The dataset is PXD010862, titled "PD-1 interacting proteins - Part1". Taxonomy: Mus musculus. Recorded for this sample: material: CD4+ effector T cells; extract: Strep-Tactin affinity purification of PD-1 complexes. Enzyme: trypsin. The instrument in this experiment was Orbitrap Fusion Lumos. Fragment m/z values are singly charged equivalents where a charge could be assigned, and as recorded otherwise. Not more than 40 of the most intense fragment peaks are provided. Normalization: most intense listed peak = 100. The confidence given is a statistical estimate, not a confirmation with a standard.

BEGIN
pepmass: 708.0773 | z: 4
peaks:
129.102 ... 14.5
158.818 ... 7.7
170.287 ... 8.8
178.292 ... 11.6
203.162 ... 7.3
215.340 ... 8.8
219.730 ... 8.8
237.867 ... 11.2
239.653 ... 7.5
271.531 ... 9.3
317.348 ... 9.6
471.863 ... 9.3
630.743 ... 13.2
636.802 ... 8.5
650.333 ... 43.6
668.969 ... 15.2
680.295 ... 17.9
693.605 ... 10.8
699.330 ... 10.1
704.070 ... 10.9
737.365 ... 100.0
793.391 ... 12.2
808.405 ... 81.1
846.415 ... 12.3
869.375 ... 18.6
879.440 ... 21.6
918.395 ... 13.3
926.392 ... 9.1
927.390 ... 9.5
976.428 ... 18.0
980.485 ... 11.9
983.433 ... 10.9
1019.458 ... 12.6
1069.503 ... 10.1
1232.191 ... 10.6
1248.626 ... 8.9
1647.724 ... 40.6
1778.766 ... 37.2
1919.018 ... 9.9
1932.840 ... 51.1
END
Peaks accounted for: y(6) (650.333), y(7) (737.365), y(8) (808.405), y(9) (879.440), y(10) (980.485), y(16)²⁺ (869.375), y(18)²⁺ (983.433), b(6) (793.391), b(13) (1647.724), b(14) (1778.766), y(1)-H2O (129.102), b(7)-H2O (846.415), b(16)-H2O (1932.840)
Sequence: EKLC[+57.0215]YVALDFEQEMATAASSSSLEK with a sodium ion in place of a proton (+21.982 Da) (unlocalised)
Confidence: weak, 40%
Runners-up: other (weak, 60%)